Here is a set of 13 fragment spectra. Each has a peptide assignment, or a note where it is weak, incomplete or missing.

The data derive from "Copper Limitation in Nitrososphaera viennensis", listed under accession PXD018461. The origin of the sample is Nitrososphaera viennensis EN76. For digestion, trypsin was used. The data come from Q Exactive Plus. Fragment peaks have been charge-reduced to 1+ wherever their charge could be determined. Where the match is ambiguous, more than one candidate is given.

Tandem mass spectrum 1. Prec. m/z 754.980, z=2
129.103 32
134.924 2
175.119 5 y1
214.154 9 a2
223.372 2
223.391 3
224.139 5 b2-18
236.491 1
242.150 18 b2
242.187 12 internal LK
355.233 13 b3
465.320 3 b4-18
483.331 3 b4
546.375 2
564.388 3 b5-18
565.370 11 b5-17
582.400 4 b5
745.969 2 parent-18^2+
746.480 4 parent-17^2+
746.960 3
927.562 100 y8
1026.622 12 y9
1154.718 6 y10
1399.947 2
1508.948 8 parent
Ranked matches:
* QLLKVPVSEVIKR | 90%

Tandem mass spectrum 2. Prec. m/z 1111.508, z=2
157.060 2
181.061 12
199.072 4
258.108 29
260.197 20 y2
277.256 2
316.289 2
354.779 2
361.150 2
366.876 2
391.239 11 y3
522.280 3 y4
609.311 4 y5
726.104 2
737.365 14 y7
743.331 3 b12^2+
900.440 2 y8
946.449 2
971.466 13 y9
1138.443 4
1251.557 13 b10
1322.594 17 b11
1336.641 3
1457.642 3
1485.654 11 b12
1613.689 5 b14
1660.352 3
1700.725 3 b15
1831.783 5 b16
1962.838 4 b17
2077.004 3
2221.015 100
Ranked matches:
* FGEMERDC[+57.0215]LIAYGASMMLK | 90%

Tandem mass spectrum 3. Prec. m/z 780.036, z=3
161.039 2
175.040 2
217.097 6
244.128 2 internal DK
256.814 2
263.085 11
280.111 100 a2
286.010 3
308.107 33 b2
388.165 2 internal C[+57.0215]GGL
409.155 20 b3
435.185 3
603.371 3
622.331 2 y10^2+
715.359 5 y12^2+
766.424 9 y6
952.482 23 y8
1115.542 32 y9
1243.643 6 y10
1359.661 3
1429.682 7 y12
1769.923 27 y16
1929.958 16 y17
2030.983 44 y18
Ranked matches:
* C[+57.0215]FTC[+57.0215]GGLIADKYGEYSNRVK | 90%

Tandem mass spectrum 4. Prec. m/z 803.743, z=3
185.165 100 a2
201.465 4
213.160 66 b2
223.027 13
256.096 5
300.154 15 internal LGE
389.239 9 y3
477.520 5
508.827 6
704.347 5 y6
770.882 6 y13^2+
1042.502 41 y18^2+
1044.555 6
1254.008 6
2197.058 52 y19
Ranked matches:
* VILGEIEDEEKGHKQAEDELK | 90%

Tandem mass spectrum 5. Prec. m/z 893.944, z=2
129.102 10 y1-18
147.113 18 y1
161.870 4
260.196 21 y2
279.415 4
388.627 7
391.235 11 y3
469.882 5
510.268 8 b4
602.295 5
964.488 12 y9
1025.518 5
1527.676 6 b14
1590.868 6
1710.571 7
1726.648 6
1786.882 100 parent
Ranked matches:
* [-17.0265]-QRLEPTDANLGSMMLK | 90%

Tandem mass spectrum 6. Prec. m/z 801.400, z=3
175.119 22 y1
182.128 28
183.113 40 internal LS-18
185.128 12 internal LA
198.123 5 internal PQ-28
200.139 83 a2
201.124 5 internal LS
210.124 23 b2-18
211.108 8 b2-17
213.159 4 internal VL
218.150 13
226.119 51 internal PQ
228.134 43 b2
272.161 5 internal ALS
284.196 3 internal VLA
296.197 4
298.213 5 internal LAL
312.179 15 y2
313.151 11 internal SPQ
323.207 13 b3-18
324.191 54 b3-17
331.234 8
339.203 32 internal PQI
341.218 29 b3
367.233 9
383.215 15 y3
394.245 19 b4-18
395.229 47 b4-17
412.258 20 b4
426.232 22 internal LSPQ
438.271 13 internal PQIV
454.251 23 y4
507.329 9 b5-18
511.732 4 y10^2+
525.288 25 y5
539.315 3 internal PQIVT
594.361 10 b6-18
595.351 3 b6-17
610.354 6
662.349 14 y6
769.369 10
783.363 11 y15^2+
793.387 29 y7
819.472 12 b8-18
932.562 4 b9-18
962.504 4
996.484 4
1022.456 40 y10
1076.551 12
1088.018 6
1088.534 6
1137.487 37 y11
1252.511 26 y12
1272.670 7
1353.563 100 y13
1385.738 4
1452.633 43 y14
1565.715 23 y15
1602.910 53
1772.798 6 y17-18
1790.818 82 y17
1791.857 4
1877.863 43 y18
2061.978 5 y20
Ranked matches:
* QVLALSPQIVTDDGGDMHAAAHR | 99%

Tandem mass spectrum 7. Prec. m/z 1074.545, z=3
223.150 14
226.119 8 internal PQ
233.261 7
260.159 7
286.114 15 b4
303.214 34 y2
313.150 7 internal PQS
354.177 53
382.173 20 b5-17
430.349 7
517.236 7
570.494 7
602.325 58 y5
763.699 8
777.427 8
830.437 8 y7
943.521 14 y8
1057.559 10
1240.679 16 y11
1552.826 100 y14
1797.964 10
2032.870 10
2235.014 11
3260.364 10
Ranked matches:
* GGNGIYTLYGLSDNPFPQSPTVIIDSPDKR | 60%

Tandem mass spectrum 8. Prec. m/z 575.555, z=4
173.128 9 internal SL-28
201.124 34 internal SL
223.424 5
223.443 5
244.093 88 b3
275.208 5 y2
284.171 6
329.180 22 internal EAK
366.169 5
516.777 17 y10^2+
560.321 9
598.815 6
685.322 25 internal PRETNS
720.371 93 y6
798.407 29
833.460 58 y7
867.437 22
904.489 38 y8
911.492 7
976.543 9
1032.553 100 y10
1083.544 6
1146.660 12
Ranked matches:
* AGDIPRETNSLLGAAIMNEAKK | 90%

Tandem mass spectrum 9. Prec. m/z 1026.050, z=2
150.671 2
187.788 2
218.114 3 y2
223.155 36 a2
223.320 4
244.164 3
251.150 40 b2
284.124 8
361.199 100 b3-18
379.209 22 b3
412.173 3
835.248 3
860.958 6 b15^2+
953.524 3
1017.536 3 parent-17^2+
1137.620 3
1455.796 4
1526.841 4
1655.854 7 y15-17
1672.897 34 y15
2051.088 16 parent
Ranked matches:
* HIQPPLLDKKDNSYALAQ | 60%

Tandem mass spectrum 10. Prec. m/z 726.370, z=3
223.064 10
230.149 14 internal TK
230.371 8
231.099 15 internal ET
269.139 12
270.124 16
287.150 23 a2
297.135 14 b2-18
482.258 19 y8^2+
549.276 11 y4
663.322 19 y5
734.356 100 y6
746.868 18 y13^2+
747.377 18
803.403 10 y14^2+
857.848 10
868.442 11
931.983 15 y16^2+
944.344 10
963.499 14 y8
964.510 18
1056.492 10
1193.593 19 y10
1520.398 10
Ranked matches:
* QWKELGLETETKANNYPR | 90%

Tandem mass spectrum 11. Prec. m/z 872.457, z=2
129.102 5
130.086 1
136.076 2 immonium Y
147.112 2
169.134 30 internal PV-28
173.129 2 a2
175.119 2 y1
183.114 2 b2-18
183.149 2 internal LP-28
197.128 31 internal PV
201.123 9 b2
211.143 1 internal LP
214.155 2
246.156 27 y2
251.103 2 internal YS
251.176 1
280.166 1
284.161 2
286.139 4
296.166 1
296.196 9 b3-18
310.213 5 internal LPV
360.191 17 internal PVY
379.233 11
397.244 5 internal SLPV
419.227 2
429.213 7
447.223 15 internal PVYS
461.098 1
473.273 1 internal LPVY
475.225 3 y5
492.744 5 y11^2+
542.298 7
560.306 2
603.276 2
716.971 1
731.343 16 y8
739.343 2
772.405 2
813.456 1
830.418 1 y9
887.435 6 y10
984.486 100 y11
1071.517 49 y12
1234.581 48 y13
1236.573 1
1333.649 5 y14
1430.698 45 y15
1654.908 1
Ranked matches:
* ISLPVYSPGVGAQGGDAR | 99%

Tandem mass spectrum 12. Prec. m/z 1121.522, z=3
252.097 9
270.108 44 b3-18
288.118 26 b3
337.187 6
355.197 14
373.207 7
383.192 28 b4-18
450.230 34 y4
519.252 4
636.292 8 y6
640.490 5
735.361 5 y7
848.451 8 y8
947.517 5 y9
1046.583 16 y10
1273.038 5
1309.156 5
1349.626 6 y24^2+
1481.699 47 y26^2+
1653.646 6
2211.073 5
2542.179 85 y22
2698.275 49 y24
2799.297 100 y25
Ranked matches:
* EASIYTGVTMAEYYRDMGYDVVLVADSTSR | 90%

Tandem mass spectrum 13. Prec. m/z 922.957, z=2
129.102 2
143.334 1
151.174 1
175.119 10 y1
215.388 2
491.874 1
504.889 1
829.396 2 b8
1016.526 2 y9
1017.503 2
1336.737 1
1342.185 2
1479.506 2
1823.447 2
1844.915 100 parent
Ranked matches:
* RGWATAADVLNTMPADR | 60%